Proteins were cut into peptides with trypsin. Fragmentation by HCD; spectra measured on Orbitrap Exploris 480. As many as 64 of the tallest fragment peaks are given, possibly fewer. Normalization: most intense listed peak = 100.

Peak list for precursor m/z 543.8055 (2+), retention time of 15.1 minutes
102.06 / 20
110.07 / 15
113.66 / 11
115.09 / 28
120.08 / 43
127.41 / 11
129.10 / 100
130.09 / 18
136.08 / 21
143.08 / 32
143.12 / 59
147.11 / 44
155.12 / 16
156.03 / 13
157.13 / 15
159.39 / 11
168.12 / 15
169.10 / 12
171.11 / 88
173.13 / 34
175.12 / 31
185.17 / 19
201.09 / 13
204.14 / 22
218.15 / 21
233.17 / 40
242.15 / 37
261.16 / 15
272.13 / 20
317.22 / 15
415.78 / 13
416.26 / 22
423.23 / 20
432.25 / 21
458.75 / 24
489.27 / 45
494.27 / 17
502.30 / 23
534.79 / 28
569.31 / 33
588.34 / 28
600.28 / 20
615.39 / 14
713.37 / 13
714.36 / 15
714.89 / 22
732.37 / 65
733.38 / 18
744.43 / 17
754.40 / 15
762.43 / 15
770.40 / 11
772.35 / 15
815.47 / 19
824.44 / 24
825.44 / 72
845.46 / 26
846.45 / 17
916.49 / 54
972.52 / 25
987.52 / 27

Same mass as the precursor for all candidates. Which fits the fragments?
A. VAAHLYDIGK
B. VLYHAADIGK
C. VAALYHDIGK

C. Totals of matched b and y ions: 12 for A, 6 for B and 14 for C.

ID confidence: 0.99
Fragment ions: 129.10 is y1-H2O+, 171.11 is b2+, 732.37 is y6+, 143.12 is a2+, 916.49 is y8+, 147.11 is y1+, 242.15 is b3+, 569.31 is y5+, 987.52 is y9+, 845.46 is y7+, 458.75 is y8++, 204.14 is y2+, 136.08 is immonium Y, 432.25 is y4+, 423.23 is y7++, 130.09 is y1-NH3+, 494.27 is y9++, 110.07 is immonium H, 714.36 is y6-H2O+, 317.22 is y3+, 770.40 is b7+
Probably mixed in: AAEAELAAAAAK, charge 2, m/z 543.80; its peaks: 143.08 is b2+, 218.15 is y2+, 272.13 is b3+, 502.30 is y6+, 744.43 is y8+, 815.47 is y9+